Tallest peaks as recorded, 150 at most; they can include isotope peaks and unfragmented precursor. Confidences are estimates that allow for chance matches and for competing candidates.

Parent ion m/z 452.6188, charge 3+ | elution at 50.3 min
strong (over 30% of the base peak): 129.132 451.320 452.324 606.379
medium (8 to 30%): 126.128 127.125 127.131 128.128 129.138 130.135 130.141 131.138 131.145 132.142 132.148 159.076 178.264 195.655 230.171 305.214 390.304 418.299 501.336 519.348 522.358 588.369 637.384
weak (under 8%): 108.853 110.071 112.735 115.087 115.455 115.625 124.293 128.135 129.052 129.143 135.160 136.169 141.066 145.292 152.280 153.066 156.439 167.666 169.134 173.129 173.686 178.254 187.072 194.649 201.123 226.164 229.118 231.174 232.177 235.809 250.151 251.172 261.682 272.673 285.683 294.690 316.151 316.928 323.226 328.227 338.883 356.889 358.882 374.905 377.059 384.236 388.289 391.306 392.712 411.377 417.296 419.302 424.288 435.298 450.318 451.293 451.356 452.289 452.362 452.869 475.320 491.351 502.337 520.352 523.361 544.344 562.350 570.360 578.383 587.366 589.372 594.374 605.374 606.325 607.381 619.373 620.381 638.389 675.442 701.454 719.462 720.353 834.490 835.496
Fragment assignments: 226.164 y1^2 +K[+304.2071] | 522.358 y2 +A | 261.682 y2^2 | 637.384 y3 +D | 418.299 b1 +[+304.2071]-I | 519.348 b2 +T | 606.379 b3 +S | 719.462 b4 +L | 834.490 b5 +D | 619.373 y3-18 | 501.336 b2-18 | 588.369 b3-18 | 701.454 b4-18 | 390.304 a1 | 491.351 a2 | 578.383 a3 | 159.076 DA-28 internal | 173.129 SL-28 internal | 187.072 DA internal | 201.123 SL internal | 229.118 LD internal | 316.151 SLD internal | 305.214 tag ion | 126.128 tag reporter | 127.125 tag reporter | 127.131 tag reporter | 128.128 tag reporter | 128.135 tag reporter | 129.132 tag reporter | 129.138 tag reporter | 129.143 tag reporter | 130.135 tag reporter | 130.141 tag reporter | 131.138 tag reporter | 131.145 tag reporter | 132.142 tag reporter | 132.148 tag reporter | 135.160 tag reporter | 391.306 a1 M+1 | 419.302 b1 M+1 | 502.337 b2-18 M+1 | 520.352 b2 M+1 | 523.361 y2 M+1 | 589.372 b3-18 M+1 | 607.381 b3 M+1 | 620.381 y3-18 M+1 | 638.389 y3 M+1 | 835.496 b5 M+1
Top hit: [+304.2071]-ITSLDAK[+304.2071] [very likely, 95%]
PTMs: a TMTpro tag on the N-terminus and a TMTpro tag on K7
Molecular formula: C48[13C]14H108N10[15N]4O18
Theoretical neutral mass: 1354.8317 Da
Precursor mass error: +2.1 ppm
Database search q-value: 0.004
From protein: Bifunctional glutamate/proline--tRNA ligase (Eprs1, Q8CGC7)
Location: 587-593

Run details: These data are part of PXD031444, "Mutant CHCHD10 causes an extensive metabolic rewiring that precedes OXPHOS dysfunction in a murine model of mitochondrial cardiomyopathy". Source species: Mus musculus. Sample details: material: heart. Proteolysis: trypsin. Recorded with HCD fragmentation (instrument: Orbitrap Fusion Lumos).